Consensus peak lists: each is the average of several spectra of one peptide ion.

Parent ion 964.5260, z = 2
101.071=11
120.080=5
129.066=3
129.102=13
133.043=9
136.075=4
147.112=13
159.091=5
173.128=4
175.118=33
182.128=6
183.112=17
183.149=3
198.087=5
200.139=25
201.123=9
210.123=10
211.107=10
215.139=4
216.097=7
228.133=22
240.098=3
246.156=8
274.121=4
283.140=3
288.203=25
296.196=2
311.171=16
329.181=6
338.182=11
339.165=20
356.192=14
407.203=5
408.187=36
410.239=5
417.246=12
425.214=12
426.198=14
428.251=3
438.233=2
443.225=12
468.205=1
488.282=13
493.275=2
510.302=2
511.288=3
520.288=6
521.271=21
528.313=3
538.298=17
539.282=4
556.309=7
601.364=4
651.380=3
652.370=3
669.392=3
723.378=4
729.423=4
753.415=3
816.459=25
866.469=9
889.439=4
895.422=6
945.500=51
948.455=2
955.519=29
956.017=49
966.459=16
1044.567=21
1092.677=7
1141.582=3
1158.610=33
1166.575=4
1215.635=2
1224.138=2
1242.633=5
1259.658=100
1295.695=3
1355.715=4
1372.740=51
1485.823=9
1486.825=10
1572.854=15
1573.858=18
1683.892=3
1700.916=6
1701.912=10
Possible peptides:
1. QVQSLITNVESQLAEIR	near certain, 99%
Formula: C82H142N24O29; Calculated monoisotopic mass: 1927.0375 Da; Order not shown by the fragments: Q1-V2
Assignments:
a1	101.071
internal-SL-28	173.128
y1	175.118
internal-SL-18	183.112
internal-QS-18	198.087
a2	200.139
internal-SL	201.123
b2-18	210.123
b2-17	211.107
internal-IT	215.139
internal-QS	216.097
b2	228.133
y2	288.203
internal-QSL-18	311.171
internal-QSL	329.181
b3-18	338.182
b3-17	339.165
b3	356.192
y3	417.246
b4-18	425.214
b4-17	426.198
internal-VQSL	428.251
b4	443.225
y4	488.282
a5	528.313
b5-18	538.298
b5-17	539.282
b5	556.309
y5	601.364
b6-18	651.380
b6-17	652.370
b6	669.392
y6	729.423
b7-17	753.415
y7	816.459
b8-18	866.469
y8	945.500
parent-18(2+)	955.519
parent-17(2+)	956.017
y9	1044.567
y10-17	1141.582
y10	1158.610
y11-17	1242.633
y11	1259.658
y12-17	1355.715
y12	1372.740
y13	1485.823
y13 isotope	1486.825
y14	1572.854
y14 isotope	1573.858
y15-17	1683.892
y15	1700.916
y15 isotope	1701.912

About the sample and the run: The sample was taken from Homo sapiens. Precursors were fragmented using HCD.